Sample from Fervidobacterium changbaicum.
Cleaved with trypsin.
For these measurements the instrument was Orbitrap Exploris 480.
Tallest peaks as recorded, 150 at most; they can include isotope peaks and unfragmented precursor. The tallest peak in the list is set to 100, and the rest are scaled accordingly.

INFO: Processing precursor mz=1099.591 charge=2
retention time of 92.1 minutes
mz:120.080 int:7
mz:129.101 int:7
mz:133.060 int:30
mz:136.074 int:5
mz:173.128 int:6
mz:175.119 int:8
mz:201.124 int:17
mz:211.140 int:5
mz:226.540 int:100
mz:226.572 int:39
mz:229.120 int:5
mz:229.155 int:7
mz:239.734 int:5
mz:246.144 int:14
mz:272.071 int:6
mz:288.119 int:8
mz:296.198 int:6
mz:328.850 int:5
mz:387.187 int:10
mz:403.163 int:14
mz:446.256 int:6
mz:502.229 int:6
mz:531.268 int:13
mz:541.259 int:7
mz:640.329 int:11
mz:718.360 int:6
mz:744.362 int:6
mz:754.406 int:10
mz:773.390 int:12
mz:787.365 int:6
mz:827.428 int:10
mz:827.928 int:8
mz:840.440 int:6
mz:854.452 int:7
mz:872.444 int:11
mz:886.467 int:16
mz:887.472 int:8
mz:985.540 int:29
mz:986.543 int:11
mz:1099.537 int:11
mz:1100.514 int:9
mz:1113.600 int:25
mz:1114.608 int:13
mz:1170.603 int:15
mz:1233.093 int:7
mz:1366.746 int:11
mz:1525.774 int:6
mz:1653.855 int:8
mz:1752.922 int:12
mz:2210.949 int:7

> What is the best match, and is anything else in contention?
IKEIC[Carbamidomethyl]ELVQGPVSAEVISLN (prob. 99%)

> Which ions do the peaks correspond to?
mz,ion
133.060,y1
229.120,y2-NH3
246.144,y2
288.119,int. SAE
387.187,int. VSAE
403.163,int. EIC[Carbamidomethyl]
446.256,y4
754.406,b14-NH3++
773.390,b6
827.428,b15++
827.928,b15++ 13C
886.467,b7
887.472,b7 13C
985.540,b8
986.543,b8 13C
1113.600,b9
1114.608,b9 13C
1170.603,b10
1366.746,b12
1653.855,b15
1752.922,b16

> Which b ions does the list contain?
b6, b7, b8, b9, b10, b12, b15 and b16.

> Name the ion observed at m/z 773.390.
The identity of the m/z 773.390 peak is b6: the first 6 residues (IKEICE), charge 1+.

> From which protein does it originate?
Probable transaldolase (fsa, A0ABX5QTA1), residues 43 to 62.

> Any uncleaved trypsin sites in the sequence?
missed=1; after K2.